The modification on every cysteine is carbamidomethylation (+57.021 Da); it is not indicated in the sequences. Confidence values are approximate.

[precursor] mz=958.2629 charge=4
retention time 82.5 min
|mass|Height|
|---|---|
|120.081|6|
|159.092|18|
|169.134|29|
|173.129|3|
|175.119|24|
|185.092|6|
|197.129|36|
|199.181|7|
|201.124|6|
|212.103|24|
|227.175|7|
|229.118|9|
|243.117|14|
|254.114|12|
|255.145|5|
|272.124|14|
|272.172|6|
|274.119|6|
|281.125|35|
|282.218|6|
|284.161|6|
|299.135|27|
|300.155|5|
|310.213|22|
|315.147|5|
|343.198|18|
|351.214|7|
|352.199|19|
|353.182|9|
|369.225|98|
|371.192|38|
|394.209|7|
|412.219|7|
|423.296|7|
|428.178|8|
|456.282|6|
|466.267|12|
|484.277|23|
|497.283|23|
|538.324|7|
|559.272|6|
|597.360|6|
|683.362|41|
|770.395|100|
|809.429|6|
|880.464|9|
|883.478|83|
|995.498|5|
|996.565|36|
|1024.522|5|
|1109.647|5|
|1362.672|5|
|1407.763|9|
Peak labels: 175.119 is y1, 272.172 is y2, 369.225 is y3, 497.283 is y4, 683.362 is y5, 770.395 is y6, 883.478 is y7, 996.565 is y8, 1109.647 is y9, 1407.763 is y12, 272.124 is b3, 371.192 is b4, 484.277 is b5, 597.360 is b6, 255.145 is y2-NH3, 351.214 is y3-H2O, 352.199 is y3-NH3, 254.114 is b3-H2O, 353.182 is b4-H2O, 466.267 is b5-H2O, 1024.522 is b11-H2O, 343.198 is a4, 456.282 is a5, 169.134 is int. PV-CO, 173.129 is int. SL-CO, 185.092 is int. SP, 197.129 is int. PV, 199.181 is int. II-CO, 201.124 is int. SL, 212.103 is int. PN, 227.175 is int. II, 229.118 is int. ID, 274.119 is int. SW, 281.125 is int. PSN-H2O, 284.161 is int. SPV, 299.135 is int. PSN, 300.155 is int. IDA, 310.213 is int. PVI, 315.147 is int. WQ, 412.219 is int. PSNL, 423.296 is int. PVII, 538.324 is int. PVIID, 120.081 is immonium F, 159.092 is immonium W
Candidate peptides: {"SSPVIIDASTAIDAPSNLHFLATTPNSLLISWQPPR": "good, 90%"}
Chemical formula: C173H273N45O53 | Precursor mass error: +4.6 ppm | Source protein: Fibronectin (FN1, Q28377) | Order not shown by the fragments: S1-P3, D7-T24, P25-S27

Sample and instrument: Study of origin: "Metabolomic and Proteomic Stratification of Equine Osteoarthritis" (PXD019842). The biological material was derived from Equus caballus. Digest: trypsin. Run on Q Exactive.